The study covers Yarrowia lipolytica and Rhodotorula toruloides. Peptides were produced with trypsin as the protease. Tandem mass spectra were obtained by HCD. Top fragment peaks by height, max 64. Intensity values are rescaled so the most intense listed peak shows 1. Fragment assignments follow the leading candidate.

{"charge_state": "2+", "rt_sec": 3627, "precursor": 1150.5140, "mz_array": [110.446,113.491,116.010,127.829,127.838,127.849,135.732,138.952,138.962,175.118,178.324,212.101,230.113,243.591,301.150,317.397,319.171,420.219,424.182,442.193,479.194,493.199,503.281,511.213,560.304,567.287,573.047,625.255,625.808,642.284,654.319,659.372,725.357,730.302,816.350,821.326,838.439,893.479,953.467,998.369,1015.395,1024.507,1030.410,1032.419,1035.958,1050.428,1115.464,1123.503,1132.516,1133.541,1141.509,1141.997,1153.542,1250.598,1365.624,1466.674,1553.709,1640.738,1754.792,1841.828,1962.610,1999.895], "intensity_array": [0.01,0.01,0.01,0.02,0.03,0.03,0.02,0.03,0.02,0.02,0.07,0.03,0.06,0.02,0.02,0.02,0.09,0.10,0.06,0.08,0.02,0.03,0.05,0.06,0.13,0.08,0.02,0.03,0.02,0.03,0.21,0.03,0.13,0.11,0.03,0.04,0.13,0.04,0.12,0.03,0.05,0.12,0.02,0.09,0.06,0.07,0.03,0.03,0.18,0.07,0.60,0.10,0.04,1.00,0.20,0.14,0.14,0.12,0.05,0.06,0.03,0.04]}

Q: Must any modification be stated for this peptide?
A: No, there is none to report.

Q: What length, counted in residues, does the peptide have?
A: The peptide is 23 residues long.

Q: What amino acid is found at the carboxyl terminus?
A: Arginine, symbol R.

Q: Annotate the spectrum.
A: 175.12: y1 +R, 319.17: y3 +GS, 420.22: y4 +T, 567.29: y5 +F, 654.32: y6 +S, 725.36: y7 +A, 838.44: y8 +L, 953.47: y9 +D, 1024.51: y10 +A, 1153.54: y11 +E, 1250.60: y12 +P, 625.81: y12^2, 1365.62: y13 +D, 1466.67: y14 +T, 1553.71: y15 +S, 1640.74: y16 +S, 1754.79: y17 +N, 1999.90: y20 +GTS, 1035.96: y21^2 +A, 230.11: b2 +QT, 301.15: b3 +A, 1050.43: b11, 212.10: b2-H2O, 442.19: b5-NH3, 642.28: b7-H2O, 730.30: b8-NH3, 816.35: b9-H2O, 1032.42: b11-H2O, 1141.51: precursor-H2O^2, 1142.00: precursor-NH3^2

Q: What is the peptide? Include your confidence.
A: QTAGTSNSSTDPEADLASFTGSR, very high, 99%